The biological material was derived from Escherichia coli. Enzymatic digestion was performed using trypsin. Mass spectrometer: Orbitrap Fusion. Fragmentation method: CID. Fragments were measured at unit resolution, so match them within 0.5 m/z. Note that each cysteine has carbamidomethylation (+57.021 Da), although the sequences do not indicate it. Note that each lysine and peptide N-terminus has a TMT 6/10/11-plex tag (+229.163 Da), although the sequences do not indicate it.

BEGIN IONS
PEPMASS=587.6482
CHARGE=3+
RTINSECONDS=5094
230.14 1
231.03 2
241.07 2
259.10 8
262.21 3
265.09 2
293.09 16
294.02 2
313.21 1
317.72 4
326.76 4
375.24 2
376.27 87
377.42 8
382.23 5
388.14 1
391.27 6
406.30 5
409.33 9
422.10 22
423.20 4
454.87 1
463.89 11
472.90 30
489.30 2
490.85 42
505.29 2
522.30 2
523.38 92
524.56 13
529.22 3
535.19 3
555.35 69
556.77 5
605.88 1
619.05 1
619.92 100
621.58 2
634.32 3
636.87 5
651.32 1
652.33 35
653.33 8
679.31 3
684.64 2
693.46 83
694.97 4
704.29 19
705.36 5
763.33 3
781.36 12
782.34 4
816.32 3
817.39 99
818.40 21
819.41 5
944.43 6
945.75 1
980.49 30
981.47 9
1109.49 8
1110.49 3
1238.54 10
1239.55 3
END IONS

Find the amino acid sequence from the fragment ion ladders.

The 3+ precursor ion, m/z 587.6482, has neutral mass 1759.923 Da.

y ladder from the C-terminus, baseline water + proton = 19.018:
y1 376.27: +357.25 = K(+229.16)
y2 523.38: +147.11 = F
y3 652.33: +128.95 = E
y4 781.36: +129.03 = E
y5 944.43: +163.07 = Y
MH+ minus the last y ion: 816.50 = residues left unassigned

b ions, from the N-terminus, starting at a proton (1.007):
b ion 704.29: +703.28 = residues left unassigned
b ion 817.39: +113.10 = L/I
b ion 980.49: +163.10 = Y
b ion 1109.49: +129.00 = E
b ion 1238.54: +129.05 = E
Subtracting water and the last b ion from MH+: 504.38 = a gap that could be F + K(+229.16), or K(+229.16) + M(+15.99)

So far the sequence reads <703.28>LYEEFK, with masses in place of the unread parts. Leu and Ile weigh the same, so both are written L.

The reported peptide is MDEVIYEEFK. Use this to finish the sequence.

[TMT6plex]-MDEV weighs 703.341, for the gap of 703.28.
The whole peptide comes to 1759.911 Da, against 1759.923 measured.

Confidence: almost certain, 99%
Annotated peaks: 262.21 is y2^2, 326.76 is y3^2, 376.27 is y1, 377.42 is y1 isotope, 391.27 is y4^2, 409.33 is b5^2, 463.89 is y5-18^2, 472.90 is y5^2, 490.85 is b6^2, 505.29 is y2-18, 523.38 is y2, 524.56 is y2 isotope, 529.22 is y6^2, 555.35 is b7^2, 619.92 is b8^2, 652.33 is y3, 653.33 is y3 isotope, 693.46 is b9^2, 704.29 is b4, 705.36 is b4 isotope, 763.33 is y4-18, 781.36 is y4, 782.34 is y4 isotope, 817.39 is b5, 818.40 is b5 isotope, 944.43 is y5, 980.49 is b6, 981.47 is b6 isotope, 1109.49 is b7, 1110.49 is b7 isotope, 1238.54 is b8, 1239.55 is b8 isotope